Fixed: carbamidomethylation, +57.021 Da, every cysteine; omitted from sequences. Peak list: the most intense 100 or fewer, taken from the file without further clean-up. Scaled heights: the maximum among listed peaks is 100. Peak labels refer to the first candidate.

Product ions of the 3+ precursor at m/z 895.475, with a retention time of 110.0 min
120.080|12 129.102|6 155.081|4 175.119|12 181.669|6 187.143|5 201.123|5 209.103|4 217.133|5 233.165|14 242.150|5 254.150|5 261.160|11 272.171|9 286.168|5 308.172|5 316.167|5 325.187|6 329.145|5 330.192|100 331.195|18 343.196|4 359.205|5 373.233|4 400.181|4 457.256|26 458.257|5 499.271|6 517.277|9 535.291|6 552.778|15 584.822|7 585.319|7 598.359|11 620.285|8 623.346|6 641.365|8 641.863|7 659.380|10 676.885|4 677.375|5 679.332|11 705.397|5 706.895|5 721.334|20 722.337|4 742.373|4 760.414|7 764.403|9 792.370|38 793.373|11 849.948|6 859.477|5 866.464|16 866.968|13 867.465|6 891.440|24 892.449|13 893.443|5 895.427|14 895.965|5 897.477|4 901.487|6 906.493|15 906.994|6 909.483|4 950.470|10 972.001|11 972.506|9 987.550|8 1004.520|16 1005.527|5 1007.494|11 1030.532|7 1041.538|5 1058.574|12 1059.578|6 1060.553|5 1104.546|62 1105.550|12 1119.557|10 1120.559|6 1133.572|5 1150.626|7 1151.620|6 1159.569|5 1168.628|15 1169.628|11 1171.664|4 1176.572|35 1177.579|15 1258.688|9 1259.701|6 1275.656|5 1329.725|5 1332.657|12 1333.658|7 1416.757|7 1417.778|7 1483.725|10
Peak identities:
ion	m/z
y1 +R	175.119
y2 +P	272.171
y3 +S	359.205
y5 +CT	620.285
y6 +T	721.334
y7 +A	792.370
y8 +V	891.440
y9 +L	1004.520
y10 +D	1119.557
y11 +G	1176.572
y12 +V	1275.656
y13 +G	1332.657
b4	343.196
b14	1168.628
y11-NH3	1159.569
b3-H2O	254.150
b4-H2O	325.187
b11-H2O	909.483
b14-H2O	1150.626
int(ALG)	242.150
int(GVGD)	329.145
y6+i	722.337
y7+i	793.373
y8+i	892.449
y9+i	1005.527
y10+i	1120.559
b14-H2O+i	1151.620
b14+i	1169.628
y11+i	1177.579
y13+i	1333.658
Candidate peptides:
1. LGTALGANGATLAGLAGVGDLVATCTSPR: confident, 99%
Modifications: only the fixed ones; Chemical formula: C113H194N34O39S; Bonds covered: 14 of 28; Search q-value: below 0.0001; Source protein: Glycerol-3-phosphate dehydrogenase [NAD(P)+] 2 (gpsA2, P9WN77); Neutral mass: 2683.403 Da; Residues whose order the peaks leave open: L1-A4, L5-G14, L15-A16, C25-T26

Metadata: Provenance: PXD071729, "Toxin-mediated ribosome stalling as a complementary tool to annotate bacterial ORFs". Taxonomy: Mycobacterium tuberculosis H37Rv. The proteins had been digested by trypsin. The instrument used was Orbitrap Eclipse.